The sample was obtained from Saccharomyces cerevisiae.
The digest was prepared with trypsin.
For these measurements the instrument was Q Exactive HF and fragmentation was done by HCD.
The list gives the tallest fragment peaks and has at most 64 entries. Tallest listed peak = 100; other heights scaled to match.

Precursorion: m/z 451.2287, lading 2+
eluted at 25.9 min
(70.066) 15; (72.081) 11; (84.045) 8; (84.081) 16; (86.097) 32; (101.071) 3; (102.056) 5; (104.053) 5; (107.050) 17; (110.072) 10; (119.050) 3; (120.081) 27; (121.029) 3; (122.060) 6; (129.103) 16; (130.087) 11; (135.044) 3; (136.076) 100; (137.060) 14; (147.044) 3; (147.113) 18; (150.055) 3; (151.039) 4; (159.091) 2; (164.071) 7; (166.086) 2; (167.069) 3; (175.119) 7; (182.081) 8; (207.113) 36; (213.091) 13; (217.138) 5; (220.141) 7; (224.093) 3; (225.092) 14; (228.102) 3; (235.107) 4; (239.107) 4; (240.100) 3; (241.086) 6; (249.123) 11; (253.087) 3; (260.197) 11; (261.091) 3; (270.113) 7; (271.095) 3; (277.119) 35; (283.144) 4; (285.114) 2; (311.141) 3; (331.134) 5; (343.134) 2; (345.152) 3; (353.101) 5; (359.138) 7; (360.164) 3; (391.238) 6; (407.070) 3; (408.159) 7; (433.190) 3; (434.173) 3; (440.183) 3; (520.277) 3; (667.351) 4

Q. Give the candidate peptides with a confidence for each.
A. AYFEMLK, firm

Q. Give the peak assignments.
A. 147.113 = y1+ | 260.197 = y2+ | 391.238 = y3+ | 520.277 = y4+ | 667.351 = y5+ | 235.107 = b2+ | 129.103 = y1-H2O+ | 130.087 = y1-NH3+ | 207.113 = a2+ | 249.123 = int. FE-CO | 261.091 = int. EM | 277.119 = int. FE | 283.144 = int. YF-CO | 311.141 = int. YF | 408.159 = int. FEM | 440.183 = int. YFE | 84.045 = imm E-H2O | 84.081 = imm K-NH3 | 86.097 = imm L/I | 102.056 = imm E | 104.053 = imm M | 120.081 = imm F | 136.076 = imm Y

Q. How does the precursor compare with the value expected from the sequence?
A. From the calculated m/z, 451.2280, an error of +1.5 ppm follows.

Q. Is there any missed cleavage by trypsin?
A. No.

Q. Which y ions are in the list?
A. y1, y2, y3, y4 and y5.